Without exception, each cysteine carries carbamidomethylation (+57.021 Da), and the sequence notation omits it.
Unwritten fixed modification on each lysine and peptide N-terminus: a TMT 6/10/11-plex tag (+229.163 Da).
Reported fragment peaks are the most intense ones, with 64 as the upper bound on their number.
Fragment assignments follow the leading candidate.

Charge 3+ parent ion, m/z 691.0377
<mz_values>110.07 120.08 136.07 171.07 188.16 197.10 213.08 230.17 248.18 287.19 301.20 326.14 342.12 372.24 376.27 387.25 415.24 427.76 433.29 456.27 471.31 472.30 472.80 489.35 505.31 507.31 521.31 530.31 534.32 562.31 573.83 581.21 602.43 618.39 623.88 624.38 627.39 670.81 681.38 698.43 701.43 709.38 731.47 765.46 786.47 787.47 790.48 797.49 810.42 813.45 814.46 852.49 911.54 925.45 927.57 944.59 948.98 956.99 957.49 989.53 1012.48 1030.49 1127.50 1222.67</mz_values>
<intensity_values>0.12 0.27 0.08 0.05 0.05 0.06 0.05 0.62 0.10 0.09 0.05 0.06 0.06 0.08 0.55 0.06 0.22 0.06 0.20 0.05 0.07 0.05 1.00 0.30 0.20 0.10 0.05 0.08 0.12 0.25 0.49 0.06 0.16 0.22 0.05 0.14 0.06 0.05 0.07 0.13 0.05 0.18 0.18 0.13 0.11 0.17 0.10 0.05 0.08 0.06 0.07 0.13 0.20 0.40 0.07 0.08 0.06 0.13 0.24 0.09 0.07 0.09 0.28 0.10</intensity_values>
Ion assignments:
376.27: y1 +K
489.35: y2 +L
602.43: y3 +I
731.47: y4 +E
944.59: y6 +GR
472.80: y6++
530.31: y7++ +N[Deamidated]
573.83: y8++ +S
287.19: b1 +G
415.24: b2 +Q
562.31: b3 +F
709.38: b4 +F
810.42: b5 +T
925.45: b6 +D
1012.48: b7 +S
1127.50: b8 +N[Deamidated]
670.81: b10++ +GR
927.57: y6-NH3
521.31: y7-H2O++
387.25: a2
534.32: a3
681.38: a4
120.08: imm(F)
230.17: cleaved tag
Likeliest peptide: GQFFTDSN[Deamidated]GREILK - 99%
Mods: deamidation on N8 | Elemental formula: C87[13C]8H149N21[15N]2O28 | Error: -11.5 ppm | Intensity explained: 59% | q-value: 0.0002 | Species: Mus musculus | Order not fixed by the main ion series: G9-R10

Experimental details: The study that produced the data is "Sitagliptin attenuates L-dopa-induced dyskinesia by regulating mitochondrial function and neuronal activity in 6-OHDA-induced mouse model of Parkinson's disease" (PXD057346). Sampled organism(s): Mus musculus. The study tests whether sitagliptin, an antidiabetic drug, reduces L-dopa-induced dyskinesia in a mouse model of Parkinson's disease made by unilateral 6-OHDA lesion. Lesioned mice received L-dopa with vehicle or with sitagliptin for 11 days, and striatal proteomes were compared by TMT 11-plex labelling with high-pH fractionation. Sample details: run type: fraction series; material: striatum; mixed conditions: vehicle + L-dopa and sitagliptin + L-dopa; fraction: fraction 01. Enzyme used for proteolysis: trypsin. Acquisition details: instrument Orbitrap Exploris 240, fragmentation HCD.